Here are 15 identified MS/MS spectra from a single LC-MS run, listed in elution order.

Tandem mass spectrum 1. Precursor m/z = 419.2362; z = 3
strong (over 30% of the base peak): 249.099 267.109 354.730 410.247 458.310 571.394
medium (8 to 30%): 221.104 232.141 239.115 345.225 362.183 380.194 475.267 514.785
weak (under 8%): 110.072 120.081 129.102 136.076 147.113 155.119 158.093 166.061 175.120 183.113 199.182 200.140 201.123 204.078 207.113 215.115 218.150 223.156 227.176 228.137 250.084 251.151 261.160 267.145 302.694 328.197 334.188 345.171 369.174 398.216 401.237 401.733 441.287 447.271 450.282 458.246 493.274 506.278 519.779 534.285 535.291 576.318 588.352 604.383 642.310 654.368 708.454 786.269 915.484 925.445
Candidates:
- NLLNFKQHGGK | 90%
Molecular formula: C56H90N18O15
Intensity explained: 8%
Source protein: acetate--CoA ligase (ADP-forming) (acd, Q6M0L7)
Stretches of unproven order: N1-L2, N4-F5, K6-Q7
Peak assignments:
mz,ion
110.072,immonium H
120.081,immonium F
129.102,y1-H2O
147.113,y1
200.140,a2
228.137,b2
261.160,y3
398.216,y4
458.246,y8++
506.278,y9-NH3++
514.785,y9++
654.368,y6
915.484,y8

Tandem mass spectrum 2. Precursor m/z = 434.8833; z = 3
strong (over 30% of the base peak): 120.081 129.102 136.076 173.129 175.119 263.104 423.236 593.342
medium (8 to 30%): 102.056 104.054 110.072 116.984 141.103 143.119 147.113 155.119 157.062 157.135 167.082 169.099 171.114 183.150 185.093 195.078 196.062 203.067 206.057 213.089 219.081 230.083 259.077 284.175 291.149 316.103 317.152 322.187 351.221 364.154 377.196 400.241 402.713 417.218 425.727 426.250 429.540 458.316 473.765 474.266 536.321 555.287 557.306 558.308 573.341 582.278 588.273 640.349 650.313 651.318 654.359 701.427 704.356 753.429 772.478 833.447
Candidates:
- SDEAFVVEAAHK | 90%
Molecular formula: C57H87N15O20
Intensity explained: 21%
Source protein: GTP cyclohydrolase MptA (mptA, Q6M183)
Stretches of unproven order: S1-D2, E3-F5
Peak assignments:
mz,ion
102.056,immonium E
110.072,immonium H
120.081,immonium F
129.102,y1-H2O
147.113,y1
203.067,b2
284.175,y2
426.250,y4
555.287,y5
654.359,y6
753.429,y7

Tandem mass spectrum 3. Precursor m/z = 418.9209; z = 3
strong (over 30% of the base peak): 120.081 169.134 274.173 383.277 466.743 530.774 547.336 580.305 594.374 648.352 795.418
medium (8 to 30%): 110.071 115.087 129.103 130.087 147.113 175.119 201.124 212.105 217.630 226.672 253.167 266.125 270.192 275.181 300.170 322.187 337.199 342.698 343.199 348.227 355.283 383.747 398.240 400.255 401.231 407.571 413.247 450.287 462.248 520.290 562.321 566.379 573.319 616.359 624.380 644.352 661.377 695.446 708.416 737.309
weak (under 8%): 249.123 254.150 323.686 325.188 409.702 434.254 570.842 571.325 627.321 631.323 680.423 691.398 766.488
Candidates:
- LRIPNNPFRK | 99%
Molecular formula: C57H95N19O13
Intensity explained: 46%
Source protein: tRNA carboxymethyluridine synthase (hat, Q6LWX7)
Stretches of unproven order: L1-R2, P4-N5, F8-R9
Peak assignments:
mz,ion
120.081,immonium F
129.103,y1-H2O
130.087,y1-NH3
147.113,y1
212.105,internal PN
253.167,b2-NH3
270.192,b2
274.173,y4++
325.188,internal IPN
355.283,a3
383.277,b3
401.231,internal PFR
413.247,precursor-NH3+++
450.287,y3
547.336,y4
566.379,a5
594.374,b5
644.352,y5-NH3
661.377,y5
680.423,a6
691.398,b6-NH3
708.416,b6

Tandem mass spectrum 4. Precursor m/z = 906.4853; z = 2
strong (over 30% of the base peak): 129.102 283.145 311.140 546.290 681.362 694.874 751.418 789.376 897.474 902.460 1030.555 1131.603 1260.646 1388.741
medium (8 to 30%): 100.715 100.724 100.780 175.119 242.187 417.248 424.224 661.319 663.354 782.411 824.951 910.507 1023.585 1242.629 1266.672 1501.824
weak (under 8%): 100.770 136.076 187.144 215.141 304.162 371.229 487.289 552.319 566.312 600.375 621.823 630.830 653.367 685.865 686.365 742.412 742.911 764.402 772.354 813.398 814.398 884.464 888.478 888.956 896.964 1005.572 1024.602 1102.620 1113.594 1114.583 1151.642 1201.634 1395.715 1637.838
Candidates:
- YFIKETKLQDEIER | 99%
Molecular formula: C82H130N20O26
Intensity explained: 88%
Source protein: Phosphoenolpyruvate synthase (ppsA, Q6LY97)
Stretches of unproven order: none
Peak assignments:
mz,ion
136.076,immonium Y
175.119,y1
242.187,internal IK
283.145,a2
304.162,y2
311.140,b2
371.229,internal IKE
417.248,y3
424.224,b3
487.289,internal KETK
546.290,y4
552.319,b4
621.823,y10-H2O++
630.830,y10++
653.367,a5
661.319,y5
663.354,b5-H2O
681.362,b5
685.865,y11-H2O++
686.365,y11-NH3++
694.874,y11++
742.412,y12-H2O++
742.911,y12-H2O++ isotope
751.418,y12++
764.402,b6-H2O
772.354,y6-NH3
782.411,b6
789.376,y6
824.951,y13++
897.474,precursor-H2O++
902.460,y7
910.507,b7
1005.572,b8-H2O
1023.585,b8
1030.555,y8
1113.594,y9-H2O
1114.583,y9-NH3
1131.603,y9
1151.642,b9
1242.629,y10-H2O
1260.646,y10
1266.672,b10
1388.741,y11
1395.715,b11
1501.824,y12
1637.838,b13

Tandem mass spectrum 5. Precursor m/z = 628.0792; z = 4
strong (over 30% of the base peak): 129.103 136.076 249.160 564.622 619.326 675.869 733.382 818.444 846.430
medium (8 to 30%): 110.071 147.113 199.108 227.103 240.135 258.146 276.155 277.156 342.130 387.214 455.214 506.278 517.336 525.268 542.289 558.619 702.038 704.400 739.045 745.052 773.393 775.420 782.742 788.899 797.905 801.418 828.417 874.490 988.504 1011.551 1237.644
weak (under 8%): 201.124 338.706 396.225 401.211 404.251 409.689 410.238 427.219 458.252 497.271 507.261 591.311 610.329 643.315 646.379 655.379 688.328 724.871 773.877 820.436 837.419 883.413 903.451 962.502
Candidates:
- YLEKGLNPEDLPEHVEELKEK | 99%
Molecular formula: C112H177N27O38
Intensity explained: 84%
Source protein: Large ribosomal subunit protein uL18 (rpl18, Q6LXD4)
Stretches of unproven order: P12-E13
Peak assignments:
mz,ion
110.071,immonium H
129.103,y1-H2O
136.076,immonium Y
147.113,y1
199.108,internal PE-CO
227.103,internal PE
249.160,a2
258.146,y2-H2O
276.155,y2
277.156,b2
342.130,internal PED
401.211,b7-NH3++
404.251,y3
455.214,internal PEDL
458.252,b8++
497.271,y8-H2O++
506.278,y8++
517.336,y4
564.622,y14+++
591.311,b5
619.326,y10++
646.379,y5
675.869,y11++
702.038,y18+++
704.400,b6
724.871,y12-NH3++
733.382,y12++
745.052,y19+++
775.420,y6
782.742,y20+++
788.899,y13-H2O++
797.905,y13++
801.418,b7-NH3
818.444,b7
837.419,y14-H2O++
846.430,y14++
874.490,y7
903.451,y15++
988.504,y17++
1011.551,y8
1237.644,y10

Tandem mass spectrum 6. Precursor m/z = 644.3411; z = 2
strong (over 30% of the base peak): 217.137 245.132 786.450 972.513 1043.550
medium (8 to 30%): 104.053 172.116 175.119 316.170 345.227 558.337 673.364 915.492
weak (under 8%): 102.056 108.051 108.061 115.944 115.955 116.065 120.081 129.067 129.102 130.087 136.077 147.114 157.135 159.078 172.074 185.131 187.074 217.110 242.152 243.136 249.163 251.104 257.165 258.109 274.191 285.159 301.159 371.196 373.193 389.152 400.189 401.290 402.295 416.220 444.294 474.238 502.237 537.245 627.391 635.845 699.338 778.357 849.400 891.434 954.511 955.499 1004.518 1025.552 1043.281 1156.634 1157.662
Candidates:
- MLAGELDNVAVR | 99%
Molecular formula: C54H94N16O18S
Intensity explained: 85%
Source protein: Glutamate--tRNA ligase (gltX, Q6LYI0)
Stretches of unproven order: none
Peak assignments:
mz,ion
102.056,immonium E
104.053,immonium M
129.067,internal AG
157.135,internal LA-CO
159.078,internal GE-CO
175.119,y1
185.131,internal LA
187.074,internal GE
217.137,a2
242.152,internal LAG
243.136,internal EL
245.132,b2
257.165,y2-NH3
258.109,internal AGE
274.191,y2
285.159,internal NVA
316.170,b3
345.227,y3
371.196,internal LAGE
373.193,b4
444.294,y4
474.238,a5
502.237,b5
558.337,y5
673.364,y6
786.450,y7
915.492,y8
954.511,y9-H2O
972.513,y9
1043.550,y10
1156.634,y11

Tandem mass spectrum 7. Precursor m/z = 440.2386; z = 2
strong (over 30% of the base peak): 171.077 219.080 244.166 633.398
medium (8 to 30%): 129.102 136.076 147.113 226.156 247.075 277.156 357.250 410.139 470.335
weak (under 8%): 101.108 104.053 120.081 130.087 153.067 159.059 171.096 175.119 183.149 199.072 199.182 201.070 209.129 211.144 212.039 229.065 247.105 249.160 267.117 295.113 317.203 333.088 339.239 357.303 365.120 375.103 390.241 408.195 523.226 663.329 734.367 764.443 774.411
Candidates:
- DMYLLPK | 99%
Molecular formula: C41H66N8O11S
Intensity explained: 81%
Source protein: Threonine--tRNA ligase (thrS, Q6M057)
Stretches of unproven order: none
Peak assignments:
mz,ion
101.108,immonium K
104.053,immonium M
129.102,y1-H2O
130.087,y1-NH3
136.076,immonium Y
147.113,y1
183.149,internal LP-CO
211.144,internal LP
219.080,a2
226.156,y2-H2O
229.065,b2-H2O
244.166,y2
247.075,b2
249.160,internal YL-CO
267.117,internal MY-CO
277.156,internal YL
295.113,internal MY
317.203,y5++
339.239,y3-H2O
357.250,y3
390.241,internal YLL
408.195,internal MYL
410.139,b3
470.335,y4
523.226,b4
633.398,y5
764.443,y6

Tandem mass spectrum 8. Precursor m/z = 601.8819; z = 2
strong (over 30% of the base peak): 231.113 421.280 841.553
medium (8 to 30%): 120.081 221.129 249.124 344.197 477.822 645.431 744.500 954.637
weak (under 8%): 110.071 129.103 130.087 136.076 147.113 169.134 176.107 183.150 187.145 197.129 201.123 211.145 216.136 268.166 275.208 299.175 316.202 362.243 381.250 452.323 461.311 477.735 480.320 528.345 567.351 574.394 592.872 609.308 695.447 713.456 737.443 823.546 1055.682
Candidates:
- FTLPVALVSKK | 99%
Molecular formula: C58H99N13O14
Intensity explained: 94%
Source protein: F420-non-reducing hydrogenase subunit (vhuG, Q6LWL4)
Stretches of unproven order: none
Peak assignments:
mz,ion
120.081,immonium F
129.103,y1-H2O
130.087,y1-NH3
147.113,y1
169.134,internal PV-CO
183.150,internal LP-CO
197.129,internal PV
211.145,internal LP
216.136,internal SK
221.129,a2
231.113,b2-H2O
249.124,b2
268.166,internal PVA
275.208,y2
344.197,b3-H2O
362.243,y3
381.250,internal LPVA
421.280,y8++
461.311,y4
477.822,y9++
480.320,internal PVALV
528.345,y10++
567.351,internal PVALVS
574.394,y5
592.872,precursor-H2O++
645.431,y6
744.500,y7
823.546,y8-H2O
841.553,y8
954.637,y9
1055.682,y10

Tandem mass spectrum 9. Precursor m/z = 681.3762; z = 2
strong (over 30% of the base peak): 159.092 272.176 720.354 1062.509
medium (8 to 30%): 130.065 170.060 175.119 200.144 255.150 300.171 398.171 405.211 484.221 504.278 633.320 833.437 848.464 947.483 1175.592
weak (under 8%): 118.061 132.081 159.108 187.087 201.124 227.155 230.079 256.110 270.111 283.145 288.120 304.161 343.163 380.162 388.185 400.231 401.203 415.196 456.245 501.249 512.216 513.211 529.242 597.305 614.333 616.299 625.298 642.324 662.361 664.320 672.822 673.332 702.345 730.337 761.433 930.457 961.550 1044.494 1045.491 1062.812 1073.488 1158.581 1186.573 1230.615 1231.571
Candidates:
- GTELISVYVPAGR | 90%
Molecular formula: C61H100N16O19
Intensity explained: 7%
Source protein: Peptide chain release factor subunit 1 (prf1, P61731)
Stretches of unproven order: G1-E3, Y8-V9, P10-G12
Peak assignments:
mz,ion
175.119,y1
270.111,b3-H2O
288.120,b3
400.231,y4
401.203,b4
662.361,y6
761.433,y7
848.464,y8
961.550,y9
Likely co-fragmented peptide: WLDNISEVTER (2+, m/z 681.34): b2 300.171, y2 304.161, y3 405.211, b3 415.196, y4 504.278, b4 529.242, y5 633.320, b5 642.324, y6 720.354, y7 833.437, y8 947.483, y9 1062.509, y10 1175.592

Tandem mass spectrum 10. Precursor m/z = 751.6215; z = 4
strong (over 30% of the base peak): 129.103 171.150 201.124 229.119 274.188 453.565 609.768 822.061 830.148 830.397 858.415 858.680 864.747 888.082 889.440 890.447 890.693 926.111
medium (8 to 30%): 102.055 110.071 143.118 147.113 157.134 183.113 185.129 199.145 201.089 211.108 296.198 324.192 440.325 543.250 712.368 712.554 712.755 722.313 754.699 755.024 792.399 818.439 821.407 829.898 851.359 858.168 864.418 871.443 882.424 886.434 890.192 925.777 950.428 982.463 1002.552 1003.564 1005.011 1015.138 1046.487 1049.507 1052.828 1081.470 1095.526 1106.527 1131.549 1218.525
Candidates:
- EVIAESLGIEKEDLMKHMVESMNNEK | 99%
Molecular formula: C126H211N33O45S3
Intensity explained: 44%
Source protein: Anhydromevalonate phosphate decarboxylase (MMP1288, Q6LXR1)
Stretches of unproven order: E1-V2, G8-I9, E10-K16, S21-E25
Peak assignments:
mz,ion
102.055,a1
110.071,immonium H
129.103,y1-H2O
147.113,y1
201.124,a2
211.108,b2-H2O
229.119,b2
324.192,b3-H2O
609.768,y10++
722.313,y6
754.699,y19+++
792.399,y20+++
821.407,y21+++
851.359,y7
864.418,y22+++
864.747,y22+++ isotope
888.082,y23+++
925.777,y24+++
926.111,y24+++ isotope
950.428,y8
1046.487,y17++
1081.470,y9
1131.549,y19++
1218.525,y10

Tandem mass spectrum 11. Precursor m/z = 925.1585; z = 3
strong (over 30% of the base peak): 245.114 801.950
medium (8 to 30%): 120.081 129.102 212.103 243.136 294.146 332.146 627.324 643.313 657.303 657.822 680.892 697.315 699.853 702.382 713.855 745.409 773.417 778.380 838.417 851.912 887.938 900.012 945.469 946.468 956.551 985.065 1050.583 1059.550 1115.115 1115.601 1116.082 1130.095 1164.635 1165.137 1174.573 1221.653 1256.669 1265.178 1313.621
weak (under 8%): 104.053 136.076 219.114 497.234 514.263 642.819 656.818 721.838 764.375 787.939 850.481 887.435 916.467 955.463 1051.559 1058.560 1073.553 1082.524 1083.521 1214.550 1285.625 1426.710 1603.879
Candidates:
- KKLENDRYTLVELPVLGMEVNSPE | 99%
Molecular formula: C122H201N31O40S
Intensity explained: 47%
Source protein: Uncharacterized protein MMP0618 (MMP0618, P0CW49)
Stretches of unproven order: L3-V11, P23-E24
Peak assignments:
mz,ion
104.053,immonium M
129.102,b2++
136.076,immonium Y
243.136,internal LE
245.114,y2
332.146,y3
680.892,b11++
745.409,b12++
801.950,b13++
850.481,b14++
900.012,b15++
956.551,b16++
985.065,b17++
1050.583,b18++
1115.115,b19++
1164.635,b20++
1165.137,b20++ isotope
1221.653,b21++
1256.669,b22-NH3++
1265.178,b22++
Likely co-fragmented peptide: ATGANVITNIKDLSAQDLGDAGLVEER (3+, m/z 924.15): b6 514.263, y6 702.382, y7 773.417, y9 945.469

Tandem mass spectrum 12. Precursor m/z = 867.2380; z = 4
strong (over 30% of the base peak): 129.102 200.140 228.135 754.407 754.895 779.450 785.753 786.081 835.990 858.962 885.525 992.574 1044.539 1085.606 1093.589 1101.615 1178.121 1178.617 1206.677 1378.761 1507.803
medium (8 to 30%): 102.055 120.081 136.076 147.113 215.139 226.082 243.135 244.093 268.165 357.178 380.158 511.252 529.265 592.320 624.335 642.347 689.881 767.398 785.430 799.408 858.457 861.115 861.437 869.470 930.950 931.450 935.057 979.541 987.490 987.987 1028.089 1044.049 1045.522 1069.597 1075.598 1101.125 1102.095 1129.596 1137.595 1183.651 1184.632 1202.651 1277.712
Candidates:
- ELGNIKIVSDNLDADVVLINKGEDLEILKSAK | 90%
Molecular formula: C152H261N39O52
Intensity explained: 27%
Source protein: 3-dehydroquinate synthase (aroB', Q6M1B0)
Stretches of unproven order: E1-L2, G3-D10, I19-A31
Peak assignments:
mz,ion
102.055,a1
129.102,y1-H2O
147.113,y1
200.140,y2-H2O
215.139,a2
243.135,b2
592.320,b11++
779.450,y14++
799.408,b15++
835.990,y15++
885.525,y16++
935.057,y17++
992.574,y18++
1028.089,y19++
1069.597,b10
1085.606,y20++

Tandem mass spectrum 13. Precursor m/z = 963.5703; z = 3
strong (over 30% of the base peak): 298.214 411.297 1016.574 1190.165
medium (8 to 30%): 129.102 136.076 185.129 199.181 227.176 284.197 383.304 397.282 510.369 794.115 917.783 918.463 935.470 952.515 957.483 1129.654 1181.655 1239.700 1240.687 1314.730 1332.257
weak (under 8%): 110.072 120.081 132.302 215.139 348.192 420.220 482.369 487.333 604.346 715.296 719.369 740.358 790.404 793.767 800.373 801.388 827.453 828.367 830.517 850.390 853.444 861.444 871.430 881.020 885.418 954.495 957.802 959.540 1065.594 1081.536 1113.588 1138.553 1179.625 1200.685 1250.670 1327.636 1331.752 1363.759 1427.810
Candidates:
- IIALVPGINKDDIVINAIGETLELRAK | 90%
Molecular formula: C130H226N34O39
Intensity explained: 60%
Source protein: Heat shock protein Hsp20 (hsp20, Q6LZE5)
Stretches of unproven order: P6-V14, T21-E23, L24-K27
Peak assignments:
mz,ion
129.102,y1-H2O
185.129,internal IA
199.181,a2
215.139,internal TL
227.176,b2
284.197,internal ALV
298.214,b3
383.304,a4
397.282,internal IALV
411.297,b4
482.369,a5
487.333,y4
510.369,b5
830.517,y7
959.540,y8
1016.574,y9
1129.654,y10
1181.655,y22-NH3++
1190.165,y22++
1200.685,y11
1239.700,y23++
1314.730,y12
1331.752,y25++
1332.257,y25++ isotope
1427.810,y13

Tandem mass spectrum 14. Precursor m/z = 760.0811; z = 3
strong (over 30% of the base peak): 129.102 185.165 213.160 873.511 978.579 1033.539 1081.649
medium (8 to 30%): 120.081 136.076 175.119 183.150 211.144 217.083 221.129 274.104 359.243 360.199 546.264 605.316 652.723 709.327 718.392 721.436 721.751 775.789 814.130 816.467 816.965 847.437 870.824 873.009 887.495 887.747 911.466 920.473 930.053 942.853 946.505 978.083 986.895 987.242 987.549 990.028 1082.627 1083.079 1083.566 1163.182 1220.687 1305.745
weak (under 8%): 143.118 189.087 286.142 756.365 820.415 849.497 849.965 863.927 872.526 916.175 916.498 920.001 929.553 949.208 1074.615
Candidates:
- IVSGIERIMEYDIDEVLKR | 90%
Molecular formula: C100H168N26O32S
Intensity explained: 27%
Source protein: DZANK-type domain-containing protein (MMP1261, Q6LXT6)
Stretches of unproven order: G4-Y11, I13-K18
Peak assignments:
mz,ion
136.076,immonium Y
175.119,y1
185.165,a2
213.160,b2
872.526,y7
987.549,y8
990.028,y16++
1033.539,y17++
1083.079,y18++
Likely co-fragmented peptide: VISEGIDYPILRPLIGLDKVEIMDIAR (4+, m/z 760.43): y3 359.243, y6 718.392, y7 847.437, y8 946.505

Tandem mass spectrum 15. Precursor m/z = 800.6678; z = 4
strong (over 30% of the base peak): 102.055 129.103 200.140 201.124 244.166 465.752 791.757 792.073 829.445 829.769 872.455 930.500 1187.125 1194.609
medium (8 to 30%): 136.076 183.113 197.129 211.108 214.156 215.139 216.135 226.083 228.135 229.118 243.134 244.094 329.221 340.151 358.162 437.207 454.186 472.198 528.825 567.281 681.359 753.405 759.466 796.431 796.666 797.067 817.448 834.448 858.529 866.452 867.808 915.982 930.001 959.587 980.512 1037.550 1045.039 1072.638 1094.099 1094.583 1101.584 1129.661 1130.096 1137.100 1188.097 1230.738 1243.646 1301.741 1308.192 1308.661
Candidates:
- EVENIEIDANTIHELMYETATKLNLAPK | 90%
Molecular formula: C140H227N35O48S
Intensity explained: 39%
Source protein: Lysine--tRNA ligase (lysS, P0CW67)
Stretches of unproven order: E1-V2, A9-I12, H13-E18, T19-A26, P27-K28
Peak assignments:
mz,ion
102.055,a1
129.103,y1-H2O
136.076,immonium Y
201.124,a2
211.108,b2-H2O
229.118,b2
244.166,y2
340.151,b3-H2O
358.162,b3
454.186,b4-H2O
472.198,b4
528.825,y10++
567.281,b5-H2O
753.405,y20+++
791.757,y21+++
829.445,y22+++
872.455,y23+++
930.001,y16++
1187.125,y21++
1243.646,y22++
1308.192,y23++
Likely co-fragmented peptide: SKILITDPLHESAVEILKQAGEVEVATGLTVEELKLK (5+, m/z 801.06): b2 216.135, b3 329.221, y6 759.466, y7 858.529, y8 959.587, y11 1230.738

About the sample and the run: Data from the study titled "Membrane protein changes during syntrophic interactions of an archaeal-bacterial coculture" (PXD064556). Species listed for the study: Nitratidesulfovibrio vulgaris str. Hildenborough and Methanococcus maripaludis S2. Sample details: treatment: monoculture; material: whole cells; medium: CCMA medium, anaerobic, 37 °C; time: stationary phase. Digested with trypsin. How were the spectra acquired? On Orbitrap Exploris 480, using HCD.